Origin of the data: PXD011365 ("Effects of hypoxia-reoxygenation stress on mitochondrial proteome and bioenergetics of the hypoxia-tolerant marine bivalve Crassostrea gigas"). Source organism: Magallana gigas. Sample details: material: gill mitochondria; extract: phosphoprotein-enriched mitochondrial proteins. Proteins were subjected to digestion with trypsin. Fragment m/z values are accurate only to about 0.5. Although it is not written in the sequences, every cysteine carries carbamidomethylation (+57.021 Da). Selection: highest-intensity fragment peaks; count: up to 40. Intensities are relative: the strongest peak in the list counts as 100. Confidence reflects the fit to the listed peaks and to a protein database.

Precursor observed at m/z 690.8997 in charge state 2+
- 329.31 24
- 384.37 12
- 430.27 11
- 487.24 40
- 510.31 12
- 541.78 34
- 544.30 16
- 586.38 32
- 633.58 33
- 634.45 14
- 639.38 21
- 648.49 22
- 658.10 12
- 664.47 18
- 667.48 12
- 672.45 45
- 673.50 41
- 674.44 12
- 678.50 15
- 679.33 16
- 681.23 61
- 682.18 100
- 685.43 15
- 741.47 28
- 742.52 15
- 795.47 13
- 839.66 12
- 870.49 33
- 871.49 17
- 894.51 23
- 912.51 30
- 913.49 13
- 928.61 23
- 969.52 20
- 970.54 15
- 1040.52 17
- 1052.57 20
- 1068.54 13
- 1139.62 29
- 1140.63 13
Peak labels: 329.31 is y3 +PGR; 430.27 is y4 +T; 487.24 is y5 +G; 586.38 is y6 +V; 685.43 is y7 +V; 912.51 is y9 +NI; 1068.54 is y11 +GV; 1139.62 is y12 +A; 795.47 is b8; 894.51 is b9 +V; 1052.57 is b11 +GT; 679.33 is b7-NH3; 682.18 is p-H2O 2+; 913.49 is y9 13C; 1140.63 is y12 13C
Peptide: LQAGVNIVVGTPGR [0.99]
Mods: none
Formula: C60H105N19O18
Calculated monoisotopic mass: 1379.7885 Da
Error: -2.6 ppm
Explained intensity: 41%
Backbone bonds with an ion: 8 of 13
Order not shown by the fragments: L1-Q2, G4-V5, N6-I7, P12-R14